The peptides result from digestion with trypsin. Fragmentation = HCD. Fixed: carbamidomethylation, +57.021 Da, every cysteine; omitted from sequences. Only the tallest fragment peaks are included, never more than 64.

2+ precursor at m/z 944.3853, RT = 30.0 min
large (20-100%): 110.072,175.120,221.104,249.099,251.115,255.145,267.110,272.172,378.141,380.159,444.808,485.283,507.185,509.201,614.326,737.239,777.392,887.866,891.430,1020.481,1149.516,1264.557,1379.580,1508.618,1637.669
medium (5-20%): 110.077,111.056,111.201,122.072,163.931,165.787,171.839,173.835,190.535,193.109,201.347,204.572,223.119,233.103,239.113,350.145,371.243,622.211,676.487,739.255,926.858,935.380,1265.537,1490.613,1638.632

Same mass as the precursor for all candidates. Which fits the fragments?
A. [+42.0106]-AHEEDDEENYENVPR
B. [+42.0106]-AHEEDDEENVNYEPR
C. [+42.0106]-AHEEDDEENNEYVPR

Final answer: A, [+42.0106]-AHEEDDEENYENVPR. The matched b and y ions number 18 for A, 15 for B and 16 for C.

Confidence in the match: 99%
Labelled peaks:
HE-H2O internal: 249.099
y2: 272.172
H immonium: 110.072
b2: 251.115
y4: 485.283
b3: 380.159
y9: 1149.516
y12: 1508.618
y8: 1020.481
y7: 891.430
y11: 1379.580
y5: 614.326
y1: 175.120
y6: 777.392
b4: 509.201
y10: 1264.557
y14++: 887.866
y13: 1637.669
HE internal: 267.110
y2-NH3: 255.145
p-H2O++: 935.380
y3: 371.243
b6: 739.255
y12-H2O: 1490.613
HE-CO internal: 239.113
a2: 223.119
b2-H2O: 233.103